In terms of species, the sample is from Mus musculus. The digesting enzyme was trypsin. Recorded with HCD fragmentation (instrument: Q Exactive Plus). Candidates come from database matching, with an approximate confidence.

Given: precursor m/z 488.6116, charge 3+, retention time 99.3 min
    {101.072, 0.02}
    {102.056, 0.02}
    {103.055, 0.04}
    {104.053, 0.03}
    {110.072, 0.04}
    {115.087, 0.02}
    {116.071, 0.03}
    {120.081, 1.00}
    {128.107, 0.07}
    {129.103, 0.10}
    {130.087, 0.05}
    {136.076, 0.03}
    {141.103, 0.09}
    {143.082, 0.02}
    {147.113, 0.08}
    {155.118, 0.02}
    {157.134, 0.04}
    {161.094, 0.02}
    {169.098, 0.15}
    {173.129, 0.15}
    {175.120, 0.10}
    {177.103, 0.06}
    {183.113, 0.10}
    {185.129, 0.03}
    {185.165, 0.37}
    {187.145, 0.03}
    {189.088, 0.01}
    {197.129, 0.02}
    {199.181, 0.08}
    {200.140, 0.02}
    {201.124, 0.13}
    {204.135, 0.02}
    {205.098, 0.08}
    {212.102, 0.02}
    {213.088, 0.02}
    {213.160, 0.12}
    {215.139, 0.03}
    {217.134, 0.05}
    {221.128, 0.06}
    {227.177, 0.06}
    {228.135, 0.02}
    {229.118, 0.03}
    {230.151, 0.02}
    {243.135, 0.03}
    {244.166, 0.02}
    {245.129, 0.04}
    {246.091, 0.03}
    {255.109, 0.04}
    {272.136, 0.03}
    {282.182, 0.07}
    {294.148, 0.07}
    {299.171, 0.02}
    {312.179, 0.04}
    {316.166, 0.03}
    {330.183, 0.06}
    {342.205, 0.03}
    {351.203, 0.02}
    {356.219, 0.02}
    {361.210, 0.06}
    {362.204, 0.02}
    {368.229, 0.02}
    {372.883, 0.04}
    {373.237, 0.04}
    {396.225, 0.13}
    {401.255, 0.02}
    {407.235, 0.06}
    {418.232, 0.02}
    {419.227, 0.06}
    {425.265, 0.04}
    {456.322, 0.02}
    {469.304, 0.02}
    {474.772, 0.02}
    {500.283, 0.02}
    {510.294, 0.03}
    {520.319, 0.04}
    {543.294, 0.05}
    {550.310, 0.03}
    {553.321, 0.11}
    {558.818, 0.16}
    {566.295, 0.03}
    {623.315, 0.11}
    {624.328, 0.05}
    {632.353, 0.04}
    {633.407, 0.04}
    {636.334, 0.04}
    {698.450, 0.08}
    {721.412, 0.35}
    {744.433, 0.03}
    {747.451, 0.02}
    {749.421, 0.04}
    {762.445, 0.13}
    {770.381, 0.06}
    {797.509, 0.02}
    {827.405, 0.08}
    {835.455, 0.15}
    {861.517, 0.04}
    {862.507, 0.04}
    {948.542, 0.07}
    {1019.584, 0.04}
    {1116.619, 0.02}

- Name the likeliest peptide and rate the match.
  VTFPALNPAQLHR 0.99

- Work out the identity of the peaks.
  imm. Q = 101.072 | imm. H = 110.072 | imm. F = 120.081 | int. PA-CO = 141.103 | int. AL-CO = 157.134 | int. PA = 169.098 | a2+ = 173.129 | y1+ = 175.120 | b2-H2O+ = 183.113 | int. AL = 185.129 | int. LN-CO = 200.140 | b2+ = 201.124 | int. NP = 212.102 | int. FP-CO = 217.134 | int. LN = 228.135 | int. FP = 245.129 | int. PAL = 282.182 | int. ALN = 299.171 | y2+ = 312.179 | int. FPA = 316.166 | b3-H2O+ = 330.183 | y6++ = 361.210 | y10+++ = 372.883 | int. PALN = 396.225 | y7++ = 418.232 | y3+ = 425.265 | y8++ = 474.772 | y9++ = 510.294 | y10-NH3++ = 550.310 | y4+ = 553.321 | y10++ = 558.818 | y11++ = 632.353 | y6+ = 721.412 | y7+ = 835.455 | y8+ = 948.542 | y9+ = 1019.584 | y10+ = 1116.619
Likely also present: FGFGFGGTGK/2 at m/z 487.74, with y1+ = 147.113 | y2+ = 204.135 | b2+ = 205.098 | y4+ = 362.204 | y5+ = 419.227 | y6+ = 566.295 | y7+ = 623.315 | y8+ = 770.381 | y9+ = 827.405